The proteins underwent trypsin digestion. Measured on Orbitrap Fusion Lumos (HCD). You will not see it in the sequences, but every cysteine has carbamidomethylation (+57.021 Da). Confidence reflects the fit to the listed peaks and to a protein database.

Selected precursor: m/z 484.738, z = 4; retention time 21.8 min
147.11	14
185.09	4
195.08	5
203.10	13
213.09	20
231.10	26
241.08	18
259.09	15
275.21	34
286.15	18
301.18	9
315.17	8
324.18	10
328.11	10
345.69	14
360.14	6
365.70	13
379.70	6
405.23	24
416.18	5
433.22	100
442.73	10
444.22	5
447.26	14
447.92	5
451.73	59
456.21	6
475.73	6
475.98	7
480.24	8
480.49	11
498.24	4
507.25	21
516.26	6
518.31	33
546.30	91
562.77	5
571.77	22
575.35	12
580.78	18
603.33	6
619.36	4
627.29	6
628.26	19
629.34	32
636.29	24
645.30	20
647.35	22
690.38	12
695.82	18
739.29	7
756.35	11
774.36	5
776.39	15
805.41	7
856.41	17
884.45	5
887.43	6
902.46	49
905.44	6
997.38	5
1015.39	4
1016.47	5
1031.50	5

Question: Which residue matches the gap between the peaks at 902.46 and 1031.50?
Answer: Difference 129.04, in line with glutamate (E) (residue mass 129.04).

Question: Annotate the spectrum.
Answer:
  147.11 y1 +K
  275.21 y2 +K
  447.26 y4 +GD
  575.35 y5 +K
  690.38 y6 +D
  345.69 y6^2
  805.41 y7 +D
  902.46 y8 +P
  451.73 y8^2
  1031.50 y9 +E
  516.26 y9^2
  580.78 y10^2 +E
  645.30 y11^2 +E
  695.82 y12^2 +T
  286.15 b2 +RE
  433.22 b3 +F
  546.30 b4 +L
  647.35 b5 +T
  324.18 b5^2
  776.39 b6 +E
  905.44 b7 +E
  884.45 y8-H2O
  442.73 y8-H2O^2
  507.25 y9-H2O^2
  571.77 y10-H2O^2
  636.29 y11-H2O^2
  629.34 b5-H2O
  315.17 b5-H2O^2
  379.70 b6-H2O^2
  887.43 b7-H2O
  444.22 b7-H2O^2
  1016.47 b8-H2O
  405.23 a3
  518.31 a4
  619.36 a5
  480.24 parent-H2O^4
  480.49 parent-NH3^4
  185.09 int(PD-CO)
  203.10 int(TE-CO)
  213.09 int(PD)
  231.10 int(TE)
  241.08 int(EE-H2O)
  259.09 int(EE)
  328.11 int(PDD)
  360.14 int(TEE)
  416.18 int(DDKG)
  456.21 int(PDDK)
  628.26 int(PDDKGD)

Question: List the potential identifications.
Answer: REFLTEEEPDDKGDKK
Reliability: 0.99

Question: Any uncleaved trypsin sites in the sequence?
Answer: The peptide has 3, after R1, K12 and K15.

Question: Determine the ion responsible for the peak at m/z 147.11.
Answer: Identity of m/z 147.11: y1 - the last residue (K), charge 1+.